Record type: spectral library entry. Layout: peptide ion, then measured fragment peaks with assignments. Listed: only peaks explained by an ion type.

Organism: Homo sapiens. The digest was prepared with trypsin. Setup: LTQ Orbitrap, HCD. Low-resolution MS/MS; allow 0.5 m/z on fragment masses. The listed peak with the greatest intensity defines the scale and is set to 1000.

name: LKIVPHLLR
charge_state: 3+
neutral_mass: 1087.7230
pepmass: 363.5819
x: [201.14,214.17,225.15,242.16,269.64,288.17,318.17,345.19,401.29,402.22,538.32,539.33,635.36,734.47,735.47,847.47]
abundance: [74,78,112,78,399,237,361,505,428,107,341,80,1000,183,92,74]
assignment: ["y3++","a2+","b2-NH3+","b2+","y4++","y2+","y5++","b6++","y3+","y3+ isotope","y4+","y4+ isotope","y5+","y6+","y6+ isotope","y7+"]
Estimated probability: 99%